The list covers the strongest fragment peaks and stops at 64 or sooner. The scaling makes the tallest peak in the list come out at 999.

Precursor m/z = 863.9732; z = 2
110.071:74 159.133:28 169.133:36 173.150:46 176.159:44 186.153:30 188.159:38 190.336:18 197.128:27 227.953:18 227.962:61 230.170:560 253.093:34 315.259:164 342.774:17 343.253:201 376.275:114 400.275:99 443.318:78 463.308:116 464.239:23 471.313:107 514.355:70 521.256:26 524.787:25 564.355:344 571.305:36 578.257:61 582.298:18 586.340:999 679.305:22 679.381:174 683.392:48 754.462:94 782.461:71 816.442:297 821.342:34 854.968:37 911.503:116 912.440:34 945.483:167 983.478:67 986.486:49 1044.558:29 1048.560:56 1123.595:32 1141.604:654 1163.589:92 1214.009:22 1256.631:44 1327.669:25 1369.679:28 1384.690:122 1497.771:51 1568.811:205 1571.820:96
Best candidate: [TMT6plex]-IGADPVEHDTSK[TMT6plex]
Confidence: high, 99%
Molecular formula: C69[13C]8H125N17[15N]2O25 | Mass error: +0.9 ppm | Intensity explained: 84% | Cleavages seen: 11 of 11 | Protein match: Papilin (Ppn, Q868Z9) | Position in protein: 2059-2070
Labelled peaks:
* 586.34 = b4
* 1141.60 = y8
* 230.17 = intact tag
* 564.36 = y3
* 816.44 = y5
* 343.25 = b1
* 679.38 = y4
* 945.48 = y6
* 315.26 = a1
* 1384.69 = y11
* 911.50 = b7
* 463.31 = y2
* 376.28 = y1
* 471.31 = b3
* 400.28 = b2
* 754.46 = a6
* 1163.59 = b9
* 443.32 = a3
* 110.07 = immonium H
* 782.46 = b6
* 578.26 = internal-PVEHD
* 1048.56 = b8
* 683.39 = b5
* 1256.63 = y9
* 854.97 = precursor-H2O^2
* 571.31 = y8^2
* 169.13 = internal-PV-CO
* 253.09 = internal-HD
* 1123.60 = y8-H2O
* 1044.56 = y7
* 197.13 = internal-PV
* 1327.67 = y10
* 524.79 = b8^2
* 464.24 = y6-H2O^2
* 679.31 = internal-PVEHDT
* 582.30 = b9^2

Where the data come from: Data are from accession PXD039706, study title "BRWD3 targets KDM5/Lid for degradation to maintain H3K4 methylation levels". The specimen is from Drosophila melanogaster. The sample: material: embryos; time: 18-24 h after egg laying; extract: anti-HA immunoprecipitation; mixed conditions: BRWD3-HA IP and Oregon-R control IP, 3 replicates each. The peptides result from digestion with trypsin. Fragmentation by HCD; spectra measured on Orbitrap Fusion.